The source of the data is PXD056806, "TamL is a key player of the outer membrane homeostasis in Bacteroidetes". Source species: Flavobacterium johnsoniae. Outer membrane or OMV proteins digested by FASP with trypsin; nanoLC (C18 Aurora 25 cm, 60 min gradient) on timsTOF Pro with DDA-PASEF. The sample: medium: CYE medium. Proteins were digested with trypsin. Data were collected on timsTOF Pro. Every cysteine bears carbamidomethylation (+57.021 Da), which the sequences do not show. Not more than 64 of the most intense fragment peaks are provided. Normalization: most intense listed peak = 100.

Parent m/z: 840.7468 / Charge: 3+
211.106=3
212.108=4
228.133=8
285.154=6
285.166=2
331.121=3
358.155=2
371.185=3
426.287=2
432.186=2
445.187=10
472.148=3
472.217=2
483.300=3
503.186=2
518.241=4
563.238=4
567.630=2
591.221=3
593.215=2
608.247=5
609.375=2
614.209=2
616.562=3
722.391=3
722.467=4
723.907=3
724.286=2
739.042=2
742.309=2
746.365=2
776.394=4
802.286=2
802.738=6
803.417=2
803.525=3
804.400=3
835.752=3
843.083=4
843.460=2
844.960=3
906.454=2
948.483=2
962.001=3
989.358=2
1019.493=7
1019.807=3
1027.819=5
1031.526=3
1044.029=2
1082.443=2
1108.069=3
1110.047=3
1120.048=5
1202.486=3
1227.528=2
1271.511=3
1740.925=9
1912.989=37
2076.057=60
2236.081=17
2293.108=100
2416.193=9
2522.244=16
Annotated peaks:
  211.106 b2-NH3
  228.133 b2
  285.154 b3
  445.187 b4
  483.300 y8++
  591.221 b5-NH3
  608.247 b5
  609.375 y5
  722.467 y6
  802.738 y22+++
  948.483 y18-NH3++
  1110.047 y20-NH3++
  1740.925 y16
  1912.989 y18
  2076.057 y19
  2236.081 y20
  2293.108 y21
Proposed sequence: NLGCYGDGGAIFTNDDKLAHIIR, 0.90
Mods: only the fixed ones
Calculated monoisotopic mass: 2519.2227 Da
Precursor error: -1.6 ppm
Backbone bonds with an ion: 9 of 22
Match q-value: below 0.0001
Order not shown by the fragments: G6-D7, G8-D15, D16-K17, A19-R23